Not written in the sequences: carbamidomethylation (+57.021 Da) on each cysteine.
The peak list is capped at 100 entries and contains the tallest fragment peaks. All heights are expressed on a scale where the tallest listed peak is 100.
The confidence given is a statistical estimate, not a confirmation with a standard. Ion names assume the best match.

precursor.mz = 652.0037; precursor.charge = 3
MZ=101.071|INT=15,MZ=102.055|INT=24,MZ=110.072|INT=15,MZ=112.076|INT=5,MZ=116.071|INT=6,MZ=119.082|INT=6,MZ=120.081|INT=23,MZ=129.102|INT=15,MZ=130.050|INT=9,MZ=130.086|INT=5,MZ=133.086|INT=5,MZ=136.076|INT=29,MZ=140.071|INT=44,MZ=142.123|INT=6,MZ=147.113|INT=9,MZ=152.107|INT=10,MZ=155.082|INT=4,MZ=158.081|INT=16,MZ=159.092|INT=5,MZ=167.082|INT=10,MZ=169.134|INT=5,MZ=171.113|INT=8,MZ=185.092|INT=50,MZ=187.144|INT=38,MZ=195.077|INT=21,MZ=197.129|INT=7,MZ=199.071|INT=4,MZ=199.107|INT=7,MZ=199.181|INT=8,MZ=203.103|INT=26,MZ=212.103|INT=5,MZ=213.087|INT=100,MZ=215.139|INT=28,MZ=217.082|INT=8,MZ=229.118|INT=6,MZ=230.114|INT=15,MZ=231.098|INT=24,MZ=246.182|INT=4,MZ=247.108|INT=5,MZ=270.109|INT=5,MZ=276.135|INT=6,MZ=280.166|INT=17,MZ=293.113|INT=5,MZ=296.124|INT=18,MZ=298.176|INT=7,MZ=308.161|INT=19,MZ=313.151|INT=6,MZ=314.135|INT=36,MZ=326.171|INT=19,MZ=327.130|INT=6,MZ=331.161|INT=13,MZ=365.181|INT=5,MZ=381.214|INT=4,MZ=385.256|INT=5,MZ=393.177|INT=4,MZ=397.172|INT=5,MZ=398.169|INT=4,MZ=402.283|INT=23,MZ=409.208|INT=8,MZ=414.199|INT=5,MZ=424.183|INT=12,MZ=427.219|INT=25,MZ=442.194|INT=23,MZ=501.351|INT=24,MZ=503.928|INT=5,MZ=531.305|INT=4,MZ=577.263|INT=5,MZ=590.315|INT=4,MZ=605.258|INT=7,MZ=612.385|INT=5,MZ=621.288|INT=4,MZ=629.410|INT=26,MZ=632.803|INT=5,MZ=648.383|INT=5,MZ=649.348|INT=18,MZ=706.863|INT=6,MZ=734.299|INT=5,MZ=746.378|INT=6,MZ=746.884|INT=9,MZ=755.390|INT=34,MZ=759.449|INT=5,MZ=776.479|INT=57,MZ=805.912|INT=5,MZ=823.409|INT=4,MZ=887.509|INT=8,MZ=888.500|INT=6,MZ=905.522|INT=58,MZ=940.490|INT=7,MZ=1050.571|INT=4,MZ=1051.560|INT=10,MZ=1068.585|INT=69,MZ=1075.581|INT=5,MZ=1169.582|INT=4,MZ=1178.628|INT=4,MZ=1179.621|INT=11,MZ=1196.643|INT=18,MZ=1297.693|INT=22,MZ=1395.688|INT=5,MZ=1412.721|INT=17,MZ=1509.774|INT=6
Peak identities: {"Imm-Q": 101.07, "a1": 102.06, "Imm-F": 120.08, "y1-H2O": 129.10, "y1-NH3": 130.09, "Imm-Y": 136.08, "y1": 147.11, "internal-TP-CO": 171.11, "internal-TL-CO": 187.14, "internal-TL-H2O": 197.13, "internal-DT-H2O": 199.07, "internal-TP": 199.11, "a2": 203.10, "internal-TQ-H2O": 212.10, "b2-H2O": 213.09, "internal-TL": 215.14, "internal-DT": 217.08, "internal-TQ": 230.11, "b2": 231.10, "y2": 246.18, "internal-FQ": 276.14, "internal-YE": 293.11, "internal-TPD-H2O": 296.12, "internal-TPD": 314.14, "b3-H2O": 326.17, "y3-NH3": 385.26, "internal-TQY": 393.18, "y3": 402.28, "b4-H2O": 427.22, "internal-PDTQ": 442.19, "y4": 501.35, "internal-FQVR": 531.31, "y9-NH3^2": 590.32, "internal-PDTQY": 605.26, "y5-NH3": 612.39, "y5": 629.41, "y10^2": 649.35, "y11^2": 706.86, "internal-PDTQYE": 734.30, "y12-H2O^2": 746.38, "y12-H2O^2+i": 746.88, "y12^2": 755.39, "y6-NH3": 759.45, "y6": 776.48, "y13^2": 805.91, "y7-H2O": 887.51, "y7-NH3": 888.50, "y7": 905.52, "y8-H2O": 1050.57, "y8-NH3": 1051.56, "y8": 1068.59, "y9-H2O": 1178.63, "y9-NH3": 1179.62, "y9": 1196.64, "y10": 1297.69, "y11-NH3": 1395.69, "y11": 1412.72, "y12": 1509.77}
Candidates, best first:
  ETLTPDTQYEFQVRVK, 99%
Modifications: none; Monoisotopic mass: 1952.9844 Da; Precursor error: +2.5 ppm; Matched intensity: 72%; Cleavages seen: 14 of 15; Protein match: Interleukin-2 receptor subunit beta (IL2RB, P14784); Residues: 196-211; Measured neutral mass: 1952.989 Da; Order not fixed by the main ion series: E1-T2

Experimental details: The sample was obtained from Homo sapiens. The sample: strain: EBV-transformed B-lymphoblastoid cell line; material: cells; medium: RPMI with 10% fetal calf serum; extract: HLA-DQ bound peptides, anti-DQ affinity purification and acid elution; method: nano-LC C18, Q Exactive data-dependent acquisition, positive mode. MS2 fragmentation method: HCD.